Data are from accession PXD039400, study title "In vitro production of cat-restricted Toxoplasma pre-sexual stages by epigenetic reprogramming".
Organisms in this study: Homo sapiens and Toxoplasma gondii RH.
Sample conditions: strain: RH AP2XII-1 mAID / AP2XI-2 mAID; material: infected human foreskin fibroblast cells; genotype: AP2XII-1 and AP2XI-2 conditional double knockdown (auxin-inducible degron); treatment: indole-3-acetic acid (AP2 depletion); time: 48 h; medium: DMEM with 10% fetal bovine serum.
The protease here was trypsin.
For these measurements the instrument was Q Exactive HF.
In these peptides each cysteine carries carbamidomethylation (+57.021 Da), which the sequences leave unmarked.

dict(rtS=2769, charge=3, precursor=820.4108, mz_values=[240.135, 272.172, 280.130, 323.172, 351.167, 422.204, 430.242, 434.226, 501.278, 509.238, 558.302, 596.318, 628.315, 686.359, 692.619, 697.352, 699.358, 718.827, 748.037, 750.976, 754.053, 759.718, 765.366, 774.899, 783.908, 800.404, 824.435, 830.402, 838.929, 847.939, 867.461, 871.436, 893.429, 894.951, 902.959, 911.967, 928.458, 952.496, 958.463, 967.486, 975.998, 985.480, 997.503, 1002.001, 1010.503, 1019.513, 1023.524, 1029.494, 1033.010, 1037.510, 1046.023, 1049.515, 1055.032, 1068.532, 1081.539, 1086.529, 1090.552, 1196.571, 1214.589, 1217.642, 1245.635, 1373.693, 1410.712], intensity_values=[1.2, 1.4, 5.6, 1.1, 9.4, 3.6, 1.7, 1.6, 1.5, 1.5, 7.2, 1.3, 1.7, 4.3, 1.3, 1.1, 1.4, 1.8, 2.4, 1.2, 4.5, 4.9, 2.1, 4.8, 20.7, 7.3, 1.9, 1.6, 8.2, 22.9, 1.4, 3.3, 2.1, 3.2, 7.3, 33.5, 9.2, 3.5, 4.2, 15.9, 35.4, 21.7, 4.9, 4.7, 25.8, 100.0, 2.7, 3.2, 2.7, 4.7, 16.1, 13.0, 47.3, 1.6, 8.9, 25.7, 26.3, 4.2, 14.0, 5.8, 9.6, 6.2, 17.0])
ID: [-17.0265]-QAPAASQQQRPVQTGGANQGAGTPR
ID confidence: very high, 99%
Mods: cyclisation to pyroglutamate on the N-terminus; Elemental formula: C100H163N37O36; Share of listed intensity explained: 87%; Protein match: Emp24/gp25L/p24 family protein (BN1205_094830, B6KAE3); Position in protein: 303-327; Taxon: Toxoplasma gondii; Residues the ladder does not order: Q1-A2, P11-V12, G22-T23, P24-R25
What each peak is: int(APA) = 240.135, y2 = 272.172, b3 = 280.130, a4 = 323.172, b4 = 351.167, b5 = 422.204, y4 = 430.242, y5 = 501.278, b6 = 509.238, y6 = 558.302, y7 = 686.359, y15-NH3^2 = 697.352, y23^3 = 759.718, y16-H2O^2 = 774.899, y16^2 = 783.908, y8 = 800.404, y17-H2O^2 = 838.929, y17^2 = 847.939, y9 = 871.436, y18-H2O^2 = 902.959, y18^2 = 911.967, y10 = 928.458, y19^2 = 975.998, y11 = 985.480, y20-H2O^2 = 1010.503, y20^2 = 1019.513, y21-H2O^2 = 1046.023, b10 = 1049.515, y21^2 = 1055.032, y22-H2O^2 = 1081.539, y12 = 1086.529, y22^2 = 1090.552, y13-H2O = 1196.571, y13 = 1214.589, a12 = 1217.642, b12 = 1245.635, b13 = 1373.693, y15 = 1410.712